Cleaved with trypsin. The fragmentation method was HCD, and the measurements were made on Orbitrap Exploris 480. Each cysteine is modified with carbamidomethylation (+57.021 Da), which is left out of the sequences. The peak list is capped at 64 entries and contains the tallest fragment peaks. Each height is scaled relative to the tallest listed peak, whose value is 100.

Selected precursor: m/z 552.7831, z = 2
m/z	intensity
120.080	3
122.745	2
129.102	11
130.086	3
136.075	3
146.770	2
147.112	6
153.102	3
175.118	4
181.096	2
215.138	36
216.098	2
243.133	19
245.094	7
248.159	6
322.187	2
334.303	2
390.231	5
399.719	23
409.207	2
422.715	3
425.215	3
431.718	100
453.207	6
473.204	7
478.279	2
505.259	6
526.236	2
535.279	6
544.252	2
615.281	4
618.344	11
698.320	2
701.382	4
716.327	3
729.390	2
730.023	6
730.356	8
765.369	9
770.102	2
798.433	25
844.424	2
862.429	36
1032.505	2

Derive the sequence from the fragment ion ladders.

The precursor m/z of 552.7831 at charge 2+ translates to a neutral mass of 1103.552 Da.

y series | from C-terminus | start H2O + H+ (19.018):
y1 147.112: +128.094 = K
y2 248.159: +101.047 = T
y4 390.231: +142.072 = maybe A + A
y5 505.259: +115.028 = D
y6 618.344: +113.085 = L/I
y8 862.429: +244.085 = a gap that may be D + E, or M(+15.99) + P (this step gives no order)
Whole peptide (MH+) minus the last y ion: 242.13 = a gap that may be E + L/I, or K + N (this step gives no order)

Together the steps give {242.13}{244.085}LD{142.072}TK, with each open stretch written as its mass. Any L could be I.

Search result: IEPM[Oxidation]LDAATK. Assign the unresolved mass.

Gap 242.13 -> IE (242.127)
Gap 244.085 -> PM[Oxidation] (244.088)
Gap 142.072 -> AA (142.074)
The peptide's calculated mass is 1103.553 Da.

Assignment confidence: 99%
Annotated peaks: 431.718 [y8^2+], 215.138 [a2], 862.429 [y8], 798.433 [y8-CH4SO], 399.719 [y8-CH4SO^2+], 243.133 [b2], 129.102 [y1-H2O], 618.344 [y6], 245.094 [int. PM[Oxidation]], 473.204 [int. PM[Oxidation]LD], 147.112 [y1], 505.259 [y5], 248.159 [y2], 390.231 [y4], 701.382 [y7-CH4SO], 615.281 [int. PM[Oxidation]LDAA], 130.086 [y1-NH3], 422.715 [y8-H2O^2+], 844.424 [y8-H2O]